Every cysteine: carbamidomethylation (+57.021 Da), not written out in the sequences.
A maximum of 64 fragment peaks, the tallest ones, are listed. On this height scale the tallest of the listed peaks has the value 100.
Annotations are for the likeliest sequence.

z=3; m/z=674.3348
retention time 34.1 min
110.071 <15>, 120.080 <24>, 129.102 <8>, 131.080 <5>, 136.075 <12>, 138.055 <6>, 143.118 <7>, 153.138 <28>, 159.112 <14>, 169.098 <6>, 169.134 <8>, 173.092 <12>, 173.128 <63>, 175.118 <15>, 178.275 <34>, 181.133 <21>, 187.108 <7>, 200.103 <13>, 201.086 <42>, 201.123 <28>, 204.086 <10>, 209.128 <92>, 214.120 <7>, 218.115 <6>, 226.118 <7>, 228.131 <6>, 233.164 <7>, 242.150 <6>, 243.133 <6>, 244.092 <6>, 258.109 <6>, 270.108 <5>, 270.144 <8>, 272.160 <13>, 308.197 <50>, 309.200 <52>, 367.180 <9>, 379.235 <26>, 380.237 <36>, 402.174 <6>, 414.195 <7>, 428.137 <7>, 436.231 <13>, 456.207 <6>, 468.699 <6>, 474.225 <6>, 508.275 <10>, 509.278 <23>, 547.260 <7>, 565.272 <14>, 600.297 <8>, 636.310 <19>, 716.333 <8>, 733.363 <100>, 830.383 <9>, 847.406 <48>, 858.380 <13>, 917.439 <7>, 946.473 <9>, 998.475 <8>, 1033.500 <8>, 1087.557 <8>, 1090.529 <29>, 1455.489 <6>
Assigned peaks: immonium F = 120.08, a2 = 173.13, y1 = 175.12, b2 = 201.12, internal AEG = 258.11, b3 = 272.16, y6^2 = 367.18, y3 = 436.23, y4-H2O = 547.26, y4 = 565.27, y5 = 636.31, y6-NH3 = 716.33, y6 = 733.36, y7-NH3 = 830.38, y7 = 847.41, y8 = 946.47, y9 = 1033.50, y10 = 1090.53
Peptide candidates:
* SLAEGSVTSVGSVNPAENFR	99%
Modified residues: none; Calculated mass: 2019.9861 Da; Cleavages seen: 11 of 19; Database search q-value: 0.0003; Protein: X-ray repair cross-complementing protein 5 (XRCC5, P13010); Location: 580-599; Neutral mass: 2019.983 Da; Cleavage: one end was not made by the enzyme

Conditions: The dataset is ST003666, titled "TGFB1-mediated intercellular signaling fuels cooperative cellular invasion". The specimen is from Homo sapiens. The sample: material: conditioned medium; strain: leader subpopulation. Digestion was done with trypsin. Which instrument and fragmentation? Thermo Orbitrap Fusion Lumos Tribrid and HCD.